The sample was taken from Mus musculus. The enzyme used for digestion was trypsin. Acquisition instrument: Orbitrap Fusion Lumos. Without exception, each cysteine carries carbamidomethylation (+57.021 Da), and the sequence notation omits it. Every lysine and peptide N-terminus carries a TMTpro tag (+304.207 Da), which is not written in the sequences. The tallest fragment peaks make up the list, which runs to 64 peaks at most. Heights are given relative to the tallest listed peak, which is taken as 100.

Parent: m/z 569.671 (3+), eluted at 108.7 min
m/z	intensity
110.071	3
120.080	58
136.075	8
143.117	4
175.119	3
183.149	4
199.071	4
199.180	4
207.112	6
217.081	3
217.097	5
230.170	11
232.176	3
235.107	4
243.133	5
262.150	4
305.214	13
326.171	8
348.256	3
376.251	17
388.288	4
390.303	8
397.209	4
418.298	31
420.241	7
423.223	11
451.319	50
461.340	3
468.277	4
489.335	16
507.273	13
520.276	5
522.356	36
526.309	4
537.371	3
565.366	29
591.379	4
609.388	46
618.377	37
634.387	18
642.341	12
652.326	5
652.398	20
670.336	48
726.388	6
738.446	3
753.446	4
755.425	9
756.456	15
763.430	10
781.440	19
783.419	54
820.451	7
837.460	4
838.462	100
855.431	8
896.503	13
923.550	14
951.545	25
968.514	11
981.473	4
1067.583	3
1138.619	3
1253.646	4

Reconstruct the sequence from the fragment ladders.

Precursor record: m/z 569.671 | charge 3+ | neutral mass 1705.991 Da.

y series | from C-terminus | start H2O + H+ (19.018):
y1 451.319: +432.301 = K(+304.21)
y2 522.356: +71.037 = A
y3 609.388: +87.032 = S
y4 756.456: +147.068 = F
The whole peptide (MH+) lies 950.54 above the last y ion, matching an unassigned stretch

b-ion series, N-terminus onward, starting at 1.007 (a proton):
b1 418.298: +417.291 = L/I with the terminal +304.21
b2 565.366: +147.068 = F
b3 652.398: +87.032 = S
b4 781.440: +129.042 = E
b5 838.462: +57.022 = G
b6 951.545: +113.083 = L/I

Match = LFSEGLFSAK, mass (calc.) = 1705.990 Da. The steps do not tell L from I, so the letters chosen there are not shown by the ladders.

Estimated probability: 0.99
Matched peaks: 451.319 is y1, 522.356 is y2, 609.388 is y3, 756.456 is y4, 418.298 is b1, 565.366 is b2, 652.398 is b3, 781.440 is b4, 838.462 is b5, 951.545 is b6, 591.379 is y3-H2O, 738.446 is y4-H2O, 634.387 is b3-H2O, 763.430 is b4-H2O, 820.451 is b5-H2O, 390.303 is a1, 537.371 is a2, 753.446 is a4, 923.550 is a6, 199.071 is int SE-H2O, 207.112 is int FS-CO, 217.081 is int SE, 217.097 is int FS-H2O, 235.107 is int FS, 120.080 is imm F, 305.214 is cleaved tag